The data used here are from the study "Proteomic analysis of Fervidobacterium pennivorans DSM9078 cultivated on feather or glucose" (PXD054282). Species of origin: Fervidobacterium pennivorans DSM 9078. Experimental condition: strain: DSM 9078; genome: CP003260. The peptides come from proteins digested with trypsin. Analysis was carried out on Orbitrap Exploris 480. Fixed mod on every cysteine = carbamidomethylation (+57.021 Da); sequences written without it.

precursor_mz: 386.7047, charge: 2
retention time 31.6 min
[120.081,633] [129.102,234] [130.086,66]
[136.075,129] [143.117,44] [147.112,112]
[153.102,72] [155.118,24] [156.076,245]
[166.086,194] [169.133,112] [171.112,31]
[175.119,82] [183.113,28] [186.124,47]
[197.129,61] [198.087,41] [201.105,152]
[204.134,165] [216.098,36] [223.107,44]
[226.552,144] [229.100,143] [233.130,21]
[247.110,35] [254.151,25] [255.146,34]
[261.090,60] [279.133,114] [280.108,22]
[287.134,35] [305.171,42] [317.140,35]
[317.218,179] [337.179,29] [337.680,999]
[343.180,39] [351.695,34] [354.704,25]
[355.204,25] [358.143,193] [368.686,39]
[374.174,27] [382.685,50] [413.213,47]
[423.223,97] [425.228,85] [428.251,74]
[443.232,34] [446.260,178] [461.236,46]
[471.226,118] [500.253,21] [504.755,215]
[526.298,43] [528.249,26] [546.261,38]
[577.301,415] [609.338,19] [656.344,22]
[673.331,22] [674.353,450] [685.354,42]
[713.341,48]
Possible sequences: {"VM[Oxidation]ISAVH": "75%", "something unlisted": "25%"}
Fragment assignments: 156.08 (y1), 183.11 (b2-CH4SO), 229.10 (b2-H2O), 247.11 (b2), 255.15 (y2), 354.70 (parent-CH4SO²⁺), 413.21 (y4), 500.25 (b5-H2O), 526.30 (y5), 609.34 (y6-CH4SO), 673.33 (y6)